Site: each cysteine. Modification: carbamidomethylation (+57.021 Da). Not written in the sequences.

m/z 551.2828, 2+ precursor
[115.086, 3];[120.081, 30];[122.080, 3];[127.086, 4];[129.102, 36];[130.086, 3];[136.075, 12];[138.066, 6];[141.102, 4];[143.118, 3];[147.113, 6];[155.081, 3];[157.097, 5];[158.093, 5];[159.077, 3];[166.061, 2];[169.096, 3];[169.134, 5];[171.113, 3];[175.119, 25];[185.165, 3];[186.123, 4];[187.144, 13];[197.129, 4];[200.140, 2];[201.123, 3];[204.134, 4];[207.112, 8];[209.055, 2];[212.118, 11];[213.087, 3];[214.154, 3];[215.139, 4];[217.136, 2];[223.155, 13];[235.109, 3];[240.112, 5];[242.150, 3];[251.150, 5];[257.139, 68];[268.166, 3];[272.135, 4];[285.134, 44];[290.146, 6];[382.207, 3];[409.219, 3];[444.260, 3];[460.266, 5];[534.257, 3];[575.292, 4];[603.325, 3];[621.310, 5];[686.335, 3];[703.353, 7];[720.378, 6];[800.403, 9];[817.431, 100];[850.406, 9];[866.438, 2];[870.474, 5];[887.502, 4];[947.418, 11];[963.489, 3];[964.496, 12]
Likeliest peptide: HFPVANFNR
Assignment confidence: 0.99
PTMs: none | Chemical formula: C51H72N16O12 | Calculated monoisotopic mass: 1100.5516 Da | Precursor error: -0.5 ppm | Intensity explained: 59% | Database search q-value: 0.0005 | Protein: Short-chain alcohol dehydrogenase/3-hydroxy-2-methylbutyryl-CoA dehydrogenase (Rmet_5433, Q1LC34) | Residues: 106-114 | Observed mass: 1100.551 Da | Stretches of unproven order: A5-N8
Labelled peaks: 120.081 [imm. F] | 143.118 [internal-VA-CO] | 158.093 [y1-NH3] | 169.134 [internal-PV-CO] | 171.113 [internal-VA] | 175.119 [y1] | 197.129 [internal-PV] | 257.139 [a2] | 268.166 [internal-PVA] | 272.135 [y2-NH3] | 285.134 [b2] | 382.207 [internal-PVAN] | 409.219 [y7(2+)] | 621.310 [y5] | 703.353 [y6-NH3] | 720.378 [y6] | 800.403 [y7-NH3] | 817.431 [y7] | 964.496 [y8]

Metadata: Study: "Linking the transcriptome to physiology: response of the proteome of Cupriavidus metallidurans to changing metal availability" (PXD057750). Sampled organism(s): Cupriavidus metallidurans CH34. Sample details: medium: Tris-buffered mineral salt medium with sodium gluconate. Protease used: trypsin. The fragmentation method was HCD, and the measurements were made on Orbitrap Exploris 480.